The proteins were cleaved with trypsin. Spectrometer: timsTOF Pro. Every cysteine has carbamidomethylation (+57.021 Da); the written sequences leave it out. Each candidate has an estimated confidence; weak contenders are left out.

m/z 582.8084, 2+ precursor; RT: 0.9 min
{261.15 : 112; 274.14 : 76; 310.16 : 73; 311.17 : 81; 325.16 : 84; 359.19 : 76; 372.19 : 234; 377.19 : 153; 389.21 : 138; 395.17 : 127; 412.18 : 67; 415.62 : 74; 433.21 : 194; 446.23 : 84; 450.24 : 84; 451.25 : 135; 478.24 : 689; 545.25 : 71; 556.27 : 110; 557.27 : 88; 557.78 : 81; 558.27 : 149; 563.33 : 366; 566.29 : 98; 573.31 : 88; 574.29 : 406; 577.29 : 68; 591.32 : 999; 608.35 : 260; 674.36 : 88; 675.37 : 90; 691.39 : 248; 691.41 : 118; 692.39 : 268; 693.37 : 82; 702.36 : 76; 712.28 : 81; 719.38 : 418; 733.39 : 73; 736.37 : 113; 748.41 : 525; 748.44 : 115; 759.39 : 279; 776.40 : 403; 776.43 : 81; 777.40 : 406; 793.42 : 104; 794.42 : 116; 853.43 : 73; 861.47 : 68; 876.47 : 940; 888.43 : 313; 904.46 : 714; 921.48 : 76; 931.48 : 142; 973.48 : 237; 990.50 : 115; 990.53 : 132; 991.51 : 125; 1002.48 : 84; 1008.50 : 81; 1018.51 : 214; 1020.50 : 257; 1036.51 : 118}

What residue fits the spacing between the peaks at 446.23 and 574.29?
Here the gap is 128.06, a match for glutamine (Q) with its residue mass of 128.06.

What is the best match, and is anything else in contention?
{"RGYTLQGQNK": "99%"}

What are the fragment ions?
591.32 [b5+] | 876.47 [a8+] | 904.46 [b8+] | 478.24 [b4+] | 748.41 [a7+] | 719.38 [b6+] | 574.29 [y5+] | 777.40 [b7+ M+1] | 776.40 [b7+] | 563.33 [a5+] | 691.39 [a6+] | 372.19 [y3-NH3+] | 1018.51 [b9+] | 377.19 [b3+] | 389.21 [y3+] | 991.51 [y9-H2O+ M+1] | 990.50 [y9-H2O+] | 261.15 [y2+] | 557.27 [y5-NH3+] | 573.31 [b5-H2O+] | 446.23 [y4+] | 450.24 [a4+] | 1008.50 [y9+]